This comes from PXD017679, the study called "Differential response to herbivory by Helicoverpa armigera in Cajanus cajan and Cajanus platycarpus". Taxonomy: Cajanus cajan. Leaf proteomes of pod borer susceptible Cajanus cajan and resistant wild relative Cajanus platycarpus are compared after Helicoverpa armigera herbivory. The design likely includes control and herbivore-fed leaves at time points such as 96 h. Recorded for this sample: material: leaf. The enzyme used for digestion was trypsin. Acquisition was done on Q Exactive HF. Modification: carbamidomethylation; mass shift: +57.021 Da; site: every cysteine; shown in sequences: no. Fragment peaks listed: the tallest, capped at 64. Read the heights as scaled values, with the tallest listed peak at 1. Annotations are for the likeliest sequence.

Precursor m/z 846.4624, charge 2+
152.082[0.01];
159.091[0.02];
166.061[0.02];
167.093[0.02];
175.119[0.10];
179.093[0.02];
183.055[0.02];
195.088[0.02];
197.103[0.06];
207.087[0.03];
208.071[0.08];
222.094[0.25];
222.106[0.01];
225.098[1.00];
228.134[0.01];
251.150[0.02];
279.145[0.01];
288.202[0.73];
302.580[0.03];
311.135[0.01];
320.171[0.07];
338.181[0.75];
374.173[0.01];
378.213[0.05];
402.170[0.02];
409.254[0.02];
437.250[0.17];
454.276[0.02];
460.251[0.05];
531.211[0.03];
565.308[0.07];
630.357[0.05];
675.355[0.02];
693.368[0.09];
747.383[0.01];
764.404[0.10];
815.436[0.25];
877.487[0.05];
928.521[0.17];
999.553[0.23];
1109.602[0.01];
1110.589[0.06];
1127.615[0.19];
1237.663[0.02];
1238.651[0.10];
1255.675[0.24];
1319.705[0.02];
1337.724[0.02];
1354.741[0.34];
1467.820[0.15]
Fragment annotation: y1 +R 175.119; y2 +I 288.202; y4 +GD 460.251; y6 +AV 630.357; y8 +GQ 815.436; y9 +I 928.521; y10 +A 999.553; y11 +Q 1127.615; y12 +Q 1255.675; y13 +V 1354.741; y14 +I 1467.820; b2 +SH 225.098; b3 +I 338.181; b4 +V 437.250; b5 +Q 565.308; b6 +Q 693.368; b7 +A 764.404; b8 +I 877.487; y11-H2O 1109.602; y11-NH3 1110.589; y12-H2O 1237.663; y12-NH3 1238.651; y13-NH3 1337.724; b2-H2O 207.087; b3-H2O 320.171; b6-H2O 675.355; b7-NH3 747.383; a2 197.103; a4 409.254; internal-VQ 228.134; internal-HI 251.150
Candidates, best first:
1. SHIVQQAIGQAVGDIR (99%)
PTMs: none; Elemental formula: C72H122N24O23; Bonds covered: 11 of 15; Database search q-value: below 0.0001; Source protein: AIG1-type G domain-containing protein (KK1_021100, A0A151UC35); Protein positions: 378-393; Neutral mass: 1690.910 Da; Order not fixed by the main ion series: S1-H2, G9-Q10, A11-V12, G13-D14